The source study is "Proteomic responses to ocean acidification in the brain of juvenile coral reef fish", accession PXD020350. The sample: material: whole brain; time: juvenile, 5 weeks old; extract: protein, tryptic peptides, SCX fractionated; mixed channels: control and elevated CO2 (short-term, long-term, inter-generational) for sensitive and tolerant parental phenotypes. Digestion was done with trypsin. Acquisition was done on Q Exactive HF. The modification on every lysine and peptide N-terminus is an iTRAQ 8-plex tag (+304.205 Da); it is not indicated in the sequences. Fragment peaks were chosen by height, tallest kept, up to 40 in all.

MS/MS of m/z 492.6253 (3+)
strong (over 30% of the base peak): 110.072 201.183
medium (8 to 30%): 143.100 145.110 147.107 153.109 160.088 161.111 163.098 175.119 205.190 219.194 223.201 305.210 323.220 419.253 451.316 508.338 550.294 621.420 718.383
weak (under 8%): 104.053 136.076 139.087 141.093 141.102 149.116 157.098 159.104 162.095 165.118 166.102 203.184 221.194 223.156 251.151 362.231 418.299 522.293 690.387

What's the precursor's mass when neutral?
1474.854 Da, from (m/z − 1.00728) × 3.

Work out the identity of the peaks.
104.053: imm. M
110.072: imm. H
223.156: HL-CO internal
251.151: HL internal
305.210: cleaved tag
419.253: b1
451.316: y1
508.338: y2
550.294: b2
621.420: y3
690.387: a4
718.383: b4

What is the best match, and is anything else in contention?
NMPAHLGK
Certainty: high